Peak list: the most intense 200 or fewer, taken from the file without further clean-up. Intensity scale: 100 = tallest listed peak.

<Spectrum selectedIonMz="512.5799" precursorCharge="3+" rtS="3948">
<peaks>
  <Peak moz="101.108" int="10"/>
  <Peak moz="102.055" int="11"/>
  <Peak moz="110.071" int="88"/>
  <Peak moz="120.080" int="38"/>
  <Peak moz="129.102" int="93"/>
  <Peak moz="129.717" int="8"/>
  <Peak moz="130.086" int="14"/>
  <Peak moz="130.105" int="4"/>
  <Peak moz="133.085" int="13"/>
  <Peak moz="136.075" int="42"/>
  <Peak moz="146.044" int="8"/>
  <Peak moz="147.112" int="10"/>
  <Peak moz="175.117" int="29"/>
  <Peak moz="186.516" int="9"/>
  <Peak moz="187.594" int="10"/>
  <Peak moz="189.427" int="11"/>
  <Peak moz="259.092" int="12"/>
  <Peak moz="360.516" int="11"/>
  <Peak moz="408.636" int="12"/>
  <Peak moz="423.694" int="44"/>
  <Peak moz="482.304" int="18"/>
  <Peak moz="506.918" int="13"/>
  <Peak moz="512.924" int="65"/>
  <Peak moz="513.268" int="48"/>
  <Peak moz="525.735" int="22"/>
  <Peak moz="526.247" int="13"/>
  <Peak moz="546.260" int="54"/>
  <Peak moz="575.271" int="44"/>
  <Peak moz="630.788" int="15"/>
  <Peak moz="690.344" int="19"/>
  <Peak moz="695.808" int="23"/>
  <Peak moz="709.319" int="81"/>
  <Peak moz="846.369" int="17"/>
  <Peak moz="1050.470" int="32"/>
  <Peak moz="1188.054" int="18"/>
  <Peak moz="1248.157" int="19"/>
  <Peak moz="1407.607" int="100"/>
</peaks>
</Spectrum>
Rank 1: KEEVGFHYQNER
Confidence: firm, 99%
Chemical formula: C67H98N20O22; Precursor mass error: +0.9 ppm; Explained intensity: 64%; Backbone bonds with an ion: 7 of 11; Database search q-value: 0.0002; From protein: Hsp20/alpha crystallin superfamily protein (ACA1_209250, L8GZP5); Position in protein: 317-328; Measured neutral mass: 1534.718 Da; Order not fixed by the main ion series: G5-F6, Q9-E11
Fragment assignments: 101.11 a1; 102.06 immonium E; 110.07 immonium H; 120.08 immonium F; 136.08 immonium Y; 175.12 y1; 259.09 internal-EE; 423.69 y6(2+); 525.74 y8(2+); 526.25 b5-17; 546.26 y4; 575.27 y9(2+); 630.79 y10-18(2+); 690.34 b6; 695.81 y11-17(2+); 709.32 y5; 846.37 y6; 1050.47 y8; 1407.61 y11

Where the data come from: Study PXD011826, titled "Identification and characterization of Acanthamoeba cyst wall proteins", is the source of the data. Organism of origin: Acanthamoeba castellanii str. Neff. The sample: strain: Neff; material: purified mature cyst walls. The peptides result from digestion with trypsin.